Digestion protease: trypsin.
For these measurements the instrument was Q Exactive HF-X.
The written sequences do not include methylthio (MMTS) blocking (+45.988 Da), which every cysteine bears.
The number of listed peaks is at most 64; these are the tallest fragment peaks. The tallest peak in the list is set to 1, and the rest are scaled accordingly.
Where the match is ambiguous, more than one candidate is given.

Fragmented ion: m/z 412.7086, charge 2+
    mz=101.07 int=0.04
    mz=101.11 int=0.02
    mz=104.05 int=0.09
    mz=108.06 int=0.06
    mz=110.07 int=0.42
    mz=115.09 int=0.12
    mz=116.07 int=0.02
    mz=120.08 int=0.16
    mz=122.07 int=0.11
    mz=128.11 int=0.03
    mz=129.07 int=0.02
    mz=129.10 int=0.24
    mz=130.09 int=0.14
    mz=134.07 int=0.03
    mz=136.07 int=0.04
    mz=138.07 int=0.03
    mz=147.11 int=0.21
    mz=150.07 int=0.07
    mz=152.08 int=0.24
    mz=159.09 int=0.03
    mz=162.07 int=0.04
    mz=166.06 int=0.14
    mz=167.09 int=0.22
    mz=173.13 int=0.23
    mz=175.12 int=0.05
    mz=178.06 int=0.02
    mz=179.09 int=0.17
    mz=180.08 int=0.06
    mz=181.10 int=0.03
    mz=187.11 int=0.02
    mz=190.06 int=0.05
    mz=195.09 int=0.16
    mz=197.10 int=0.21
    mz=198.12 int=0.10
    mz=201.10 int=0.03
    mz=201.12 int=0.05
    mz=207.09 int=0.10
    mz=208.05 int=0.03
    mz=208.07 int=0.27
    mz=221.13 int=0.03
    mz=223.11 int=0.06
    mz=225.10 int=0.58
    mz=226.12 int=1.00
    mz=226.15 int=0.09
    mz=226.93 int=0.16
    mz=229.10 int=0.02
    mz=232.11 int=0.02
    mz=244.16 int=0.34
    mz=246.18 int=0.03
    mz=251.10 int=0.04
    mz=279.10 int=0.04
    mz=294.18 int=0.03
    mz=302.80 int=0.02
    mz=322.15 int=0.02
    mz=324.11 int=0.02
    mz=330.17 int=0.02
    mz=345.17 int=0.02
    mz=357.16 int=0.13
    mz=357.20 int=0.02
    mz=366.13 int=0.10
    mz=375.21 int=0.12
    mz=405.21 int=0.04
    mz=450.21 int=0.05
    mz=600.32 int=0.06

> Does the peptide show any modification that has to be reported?
No modifications to list.

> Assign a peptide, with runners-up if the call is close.
#1 SHPQMPK | very high, 98%

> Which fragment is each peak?
101.07 [imm(Q)] | 101.11 [imm(K)] | 104.05 [imm(M)] | 110.07 [imm(H)] | 129.10 [y1-H2O] | 130.09 [y1-NH3] | 147.11 [y1] | 197.10 [a2] | 207.09 [b2-H2O] | 225.10 [b2] | 226.15 [y2-H2O] | 244.16 [y2] | 322.15 [b3] | 357.16 [PQM internal] | 375.21 [y3] | 450.21 [b4] | 600.32 [y5]

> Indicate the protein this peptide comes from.
T-complex protein 1 subunit epsilon (CCT5, P48643), residues 235 to 241.